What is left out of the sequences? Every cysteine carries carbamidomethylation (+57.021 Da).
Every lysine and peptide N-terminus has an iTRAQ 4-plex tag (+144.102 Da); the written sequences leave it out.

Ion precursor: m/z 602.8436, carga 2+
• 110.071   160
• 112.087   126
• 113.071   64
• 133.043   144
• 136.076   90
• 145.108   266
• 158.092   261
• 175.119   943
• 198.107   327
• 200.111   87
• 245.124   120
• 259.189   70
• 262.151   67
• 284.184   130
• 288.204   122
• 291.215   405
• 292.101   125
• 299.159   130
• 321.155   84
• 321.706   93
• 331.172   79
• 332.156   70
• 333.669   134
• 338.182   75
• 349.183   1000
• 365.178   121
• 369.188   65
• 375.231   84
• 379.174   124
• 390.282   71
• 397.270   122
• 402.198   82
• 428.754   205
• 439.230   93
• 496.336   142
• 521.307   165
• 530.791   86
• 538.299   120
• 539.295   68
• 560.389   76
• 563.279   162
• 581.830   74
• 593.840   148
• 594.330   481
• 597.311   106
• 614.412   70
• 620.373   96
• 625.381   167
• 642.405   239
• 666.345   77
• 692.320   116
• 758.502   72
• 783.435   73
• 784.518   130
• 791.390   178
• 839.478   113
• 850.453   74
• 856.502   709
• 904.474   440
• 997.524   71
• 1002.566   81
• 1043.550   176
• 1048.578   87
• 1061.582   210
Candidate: RLVEVDSSR - 0.99
Formula: C47[13C]3H89N16[15N]O17
Monoisotopic mass: 1203.6693 Da
Mass error: +2.7 ppm
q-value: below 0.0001
Protein: Lamin-B2 (Lmnb2, P21619)
Protein positions: 218-226
Observed mass: 1203.673 Da
Assigned peaks: 349.18 y3 | 175.12 y1 | 856.50 b6 | 594.33 precursor-17^2 | 904.47 y8 | 145.11 cleaved tag | 158.09 y1-17 | 642.41 b4 | 428.75 b6^2 | 791.39 y7 | 625.38 b4-17 | 563.28 y5 | 593.84 precursor-18^2 | 496.34 b3-17 | 112.09 immonium R-17 | 397.27 b2-17 | 245.12 y2-17 | 692.32 y6 | 839.48 b6-17 | 321.71 b4^2 | 331.17 y3-18 | 614.41 a4 | 332.16 y3-17 | 262.15 y2

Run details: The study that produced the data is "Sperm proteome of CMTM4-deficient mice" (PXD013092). Sampled organism(s): Mus musculus. Experimental condition: material: sperm; itraq mix: Cmtm4 knockout and wild type. Digested with trypsin. The data come from Q Exactive.